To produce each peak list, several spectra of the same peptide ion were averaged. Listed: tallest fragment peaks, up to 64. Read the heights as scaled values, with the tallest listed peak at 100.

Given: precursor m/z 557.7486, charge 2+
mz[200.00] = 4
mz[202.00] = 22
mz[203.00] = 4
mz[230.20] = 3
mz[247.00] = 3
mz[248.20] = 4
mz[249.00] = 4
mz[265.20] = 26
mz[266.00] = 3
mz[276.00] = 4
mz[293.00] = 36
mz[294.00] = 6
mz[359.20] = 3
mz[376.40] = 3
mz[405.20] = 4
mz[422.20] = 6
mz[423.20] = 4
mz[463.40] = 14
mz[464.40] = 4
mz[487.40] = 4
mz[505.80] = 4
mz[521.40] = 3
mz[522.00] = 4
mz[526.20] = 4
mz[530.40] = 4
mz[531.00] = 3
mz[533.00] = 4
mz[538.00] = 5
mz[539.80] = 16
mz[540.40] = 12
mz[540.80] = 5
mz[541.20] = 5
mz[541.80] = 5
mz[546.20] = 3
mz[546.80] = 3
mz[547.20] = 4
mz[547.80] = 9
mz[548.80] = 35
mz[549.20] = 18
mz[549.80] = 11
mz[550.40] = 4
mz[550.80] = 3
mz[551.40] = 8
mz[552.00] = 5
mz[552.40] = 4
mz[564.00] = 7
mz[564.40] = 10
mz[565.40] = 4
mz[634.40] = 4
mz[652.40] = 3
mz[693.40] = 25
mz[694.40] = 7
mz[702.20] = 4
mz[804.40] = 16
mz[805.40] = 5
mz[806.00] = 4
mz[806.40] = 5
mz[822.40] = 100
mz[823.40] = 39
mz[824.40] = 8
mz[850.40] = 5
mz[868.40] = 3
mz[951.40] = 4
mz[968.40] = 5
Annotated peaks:
230.20  y2-H2O
248.20  y2
265.20  a2
293.00  b2
359.20  y3-NH3
376.40  y3
422.20  b3
463.40  y4
464.40  y4 iso1
548.80  p-H2O++
551.40  b4
564.40  y5
565.40  y5 iso1
634.40  b5-H2O
652.40  b5
693.40  y6
694.40  y6 iso1
804.40  y7-H2O
822.40  y7
823.40  y7 iso1
850.40  b7-NH3
968.40  b8
Sequence: YEEETSQTK (confident)
Chemical formula: C46H71N11O21
Theoretical neutral mass: 1113.4826 Da
Explained intensity: 60%
Order not fixed by the main ion series: Y1-E2

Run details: Source species: Danio rerio. The fragmentation method was CID. Low-resolution MS/MS; allow 0.5 m/z on fragment masses.